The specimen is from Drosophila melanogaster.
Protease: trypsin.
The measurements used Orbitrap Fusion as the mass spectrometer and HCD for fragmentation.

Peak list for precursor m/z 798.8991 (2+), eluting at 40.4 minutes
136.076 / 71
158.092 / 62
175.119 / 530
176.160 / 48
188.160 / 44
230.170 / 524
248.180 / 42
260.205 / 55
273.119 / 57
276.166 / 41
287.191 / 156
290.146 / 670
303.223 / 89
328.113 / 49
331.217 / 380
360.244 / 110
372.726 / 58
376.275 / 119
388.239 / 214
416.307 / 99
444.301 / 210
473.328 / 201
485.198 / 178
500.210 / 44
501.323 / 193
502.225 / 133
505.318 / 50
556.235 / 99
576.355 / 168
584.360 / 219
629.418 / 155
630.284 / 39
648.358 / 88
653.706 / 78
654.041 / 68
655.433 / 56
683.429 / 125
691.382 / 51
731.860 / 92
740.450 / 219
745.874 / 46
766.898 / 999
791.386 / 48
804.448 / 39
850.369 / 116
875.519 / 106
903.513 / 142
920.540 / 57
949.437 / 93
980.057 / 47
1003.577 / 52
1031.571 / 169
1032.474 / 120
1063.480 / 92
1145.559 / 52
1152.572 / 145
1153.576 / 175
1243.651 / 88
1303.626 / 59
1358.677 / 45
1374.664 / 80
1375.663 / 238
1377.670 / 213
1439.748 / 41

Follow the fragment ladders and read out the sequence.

With a charge of 2+, the precursor at m/z 798.8991 amounts to 1595.784 Da as a neutral molecule.

For the y series, read from the C-terminus and start from water plus a proton (19.018):
y1 175.119: +156.101 = R
y2 290.146: +115.027 = D
y4 502.225: +212.079 = a gap (could be D + P, in either order)
y5 630.284: +128.059 = Q
y7 850.369: +220.085 = a gap (could be G + Y, in either order)
y8 949.437: +99.068 = V
Going from the last y ion to the whole peptide (MH+): 647.35 = an unread stretch

For the b series, read from the N-terminus and start from a proton (1.007):
b1 287.191: +286.184 = G with the terminal +229.16
b2 388.239: +101.048 = T
b3 501.323: +113.084 = L/I
b4 648.358: +147.035 = M(+15.99)
b ion 804.448: +156.090 = a gap (could be R, or G + V, in either order)

b 804.448 plus y 850.369 differs from the neutral mass plus two protons by 57.02 = G
b 804.448 plus y 630.284 differs from the neutral mass plus two protons by 163.07 = Y

Reading, N- to C-terminus: [+229.1629]-GTLM[+15.9949]VGYQ<gap 212.079>DR (unresolved stretches are given as masses). Leu and Ile weigh the same, so both are written L.

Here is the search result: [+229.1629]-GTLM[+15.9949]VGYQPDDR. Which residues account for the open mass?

212.079: PD, 212.080 by calculation
Whole peptide: calculated 1595.782 Da, measured 1595.784.

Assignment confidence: almost certain
Peaks accounted for: 175.119: y1+, 290.146: y2+, 502.225: y4+, 630.284: y5+, 850.369: y7+, 949.437: y8+, 287.191: b1+, 388.239: b2+, 501.323: b3+, 648.358: b4+, 804.448: b6+, 158.092: y1-NH3+, 273.119: y2-NH3+, 485.198: y4-NH3+, 1032.474: y9-CH4SO+, 1145.559: y10-CH4SO+, 584.360: b4-CH4SO+, 683.429: b5-CH4SO+, 740.450: b6-CH4SO+, 903.513: b7-CH4SO+, 1031.571: b8-CH4SO+, 1243.651: b10-CH4SO+, 1358.677: b11-CH4SO+, 360.244: a2+, 473.328: a3+, 766.898: p-CH4SO++, 328.113: int PDD, 136.076: Y immonium, 230.170: cleaved tag